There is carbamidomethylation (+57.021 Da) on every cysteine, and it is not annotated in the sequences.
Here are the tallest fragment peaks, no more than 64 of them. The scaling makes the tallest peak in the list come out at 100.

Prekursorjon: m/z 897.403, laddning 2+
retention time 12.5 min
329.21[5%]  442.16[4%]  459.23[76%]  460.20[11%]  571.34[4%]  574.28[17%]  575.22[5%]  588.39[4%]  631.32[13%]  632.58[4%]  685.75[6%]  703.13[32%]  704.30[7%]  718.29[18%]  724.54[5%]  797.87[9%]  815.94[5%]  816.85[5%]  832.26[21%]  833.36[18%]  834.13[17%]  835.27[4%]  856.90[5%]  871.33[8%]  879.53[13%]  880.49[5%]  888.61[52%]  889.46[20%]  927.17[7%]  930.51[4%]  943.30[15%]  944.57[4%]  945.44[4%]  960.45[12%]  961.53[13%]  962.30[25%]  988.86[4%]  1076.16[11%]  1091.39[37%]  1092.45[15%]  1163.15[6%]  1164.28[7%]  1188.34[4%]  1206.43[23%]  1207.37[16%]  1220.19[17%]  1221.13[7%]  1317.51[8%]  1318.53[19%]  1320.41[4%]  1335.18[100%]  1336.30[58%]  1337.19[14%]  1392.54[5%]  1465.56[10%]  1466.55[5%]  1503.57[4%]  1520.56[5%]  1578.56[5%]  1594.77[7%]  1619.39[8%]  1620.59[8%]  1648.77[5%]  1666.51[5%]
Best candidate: KAEMQDMQNSGN[Deamidated]GQVR, probability 99%
Formula: C69H116N24O28S2
Monoisotopic mass: 1792.7832 Da
Matched intensity: 76%
Precursor neutral mass: 1792.791 Da
Residues the ladder does not order: K1-A2, M4-Q5
Ions assigned:
* 459.23 = y4
* 574.28 = y5
* 631.32 = y6
* 718.29 = y7
* 832.26 = y8
* 960.45 = y9
* 1091.39 = y10
* 1206.43 = y11
* 1465.56 = y13
* 797.87 = y14²⁺
* 329.21 = b3
* 588.39 = b5
* 703.13 = b6
* 962.30 = b8
* 1076.16 = b9
* 1220.19 = b11
* 1335.18 = b12
* 1392.54 = b13
* 1520.56 = b14
* 1619.39 = b15
* 943.30 = y9-NH3
* 1188.34 = y11-H2O
* 571.34 = b5-NH3
* 1318.53 = b12-NH3
* 1503.57 = b14-NH3
* 1317.51 = b12-H2O or y12-NH3
* 888.61 = p-H2O²⁺
* 575.22 = y5 iso1
* 704.30 = b6 iso1
* 1092.45 = y10 iso1
* 1207.37 = y11 iso1
* 1221.13 = b11 iso1
* 1336.30 = b12 iso1
* 1466.55 = y13 iso1
* 1620.59 = b15 iso1

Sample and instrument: Organism(s): Trichococcus patagoniensis. Experimental condition: strain: DSM 18806T; material: cells; treatment: growth at 30 °C; extract: French press lysate, in-gel tryptic digest; fraction: gel slice a. The proteins underwent trypsin digestion. These are CID spectra acquired on LTQ Orbitrap. The fragment scans are low resolution (about ±0.5 m/z).